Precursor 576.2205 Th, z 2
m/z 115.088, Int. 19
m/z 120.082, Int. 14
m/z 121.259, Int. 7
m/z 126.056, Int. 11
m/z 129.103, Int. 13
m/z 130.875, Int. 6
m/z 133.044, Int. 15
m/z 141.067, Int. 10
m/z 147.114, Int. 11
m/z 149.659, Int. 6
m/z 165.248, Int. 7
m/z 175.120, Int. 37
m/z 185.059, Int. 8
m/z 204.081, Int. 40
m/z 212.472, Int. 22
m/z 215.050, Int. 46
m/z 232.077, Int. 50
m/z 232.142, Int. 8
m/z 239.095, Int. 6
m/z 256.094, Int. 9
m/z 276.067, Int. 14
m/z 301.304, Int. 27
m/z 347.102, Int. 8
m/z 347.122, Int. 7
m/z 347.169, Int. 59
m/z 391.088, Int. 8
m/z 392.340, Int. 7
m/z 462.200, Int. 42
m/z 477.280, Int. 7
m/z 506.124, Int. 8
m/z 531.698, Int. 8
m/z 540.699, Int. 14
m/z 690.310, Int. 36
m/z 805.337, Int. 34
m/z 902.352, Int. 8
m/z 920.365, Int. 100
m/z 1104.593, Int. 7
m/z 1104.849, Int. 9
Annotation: 175.120 y1+ +R, 347.169 y3+ +GD, 462.200 y4+ +D, 690.310 y6+ +DI, 805.337 y7+ +D, 920.365 y8+ +D, 540.699 y9++ +C(+57.02), 232.077 b2+ +AC(+57.02), 347.102 b3+ +D, 902.352 y8-H2O+, 531.698 y9-H2O++, 204.081 a2+, 276.067 C(+57.02)D internal, 506.124 C(+57.02)DDD internal, 133.044 imm(C(cam))
Suggested sequence: AC(+57.02)DDDIDGDR
Est. probability: 99%
Modified residues: carbamidomethylation on C2
Elemental formula: C42H66N14O22S
Calculated mass: 1150.4197 Da
Precursor error: +5.9 ppm
Intensity explained: 64%
Cleavages seen: 7 of 9
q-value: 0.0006
Observed mass: 1150.426 Da
Specificity: one end was not made by the enzyme
Order taken from the database: D5-I6, G8-D9

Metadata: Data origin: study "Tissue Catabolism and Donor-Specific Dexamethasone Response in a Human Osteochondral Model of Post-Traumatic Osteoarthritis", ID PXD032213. Source species: Homo sapiens. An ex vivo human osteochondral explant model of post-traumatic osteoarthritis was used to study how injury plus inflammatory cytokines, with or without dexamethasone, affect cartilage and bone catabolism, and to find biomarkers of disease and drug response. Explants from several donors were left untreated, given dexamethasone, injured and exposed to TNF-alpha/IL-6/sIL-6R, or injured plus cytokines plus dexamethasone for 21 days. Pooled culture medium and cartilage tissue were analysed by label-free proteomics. Experimental condition: material: explant culture medium; clinical group: normal (Collins grade 0-1); treatment: mechanical injury + TNF-alpha/IL-6/sIL-6R; dose: 60% strain impact; 25 ng/mL TNF-alpha + 50 ng/mL IL-6 + 250 ng/mL sIL-6R; time: pooled medium days 3-21; medium: low-glucose phenol red-free DMEM. Digestion of the proteins employed trypsin. Fragmentation by HCD; spectra measured on Q Exactive HF-X.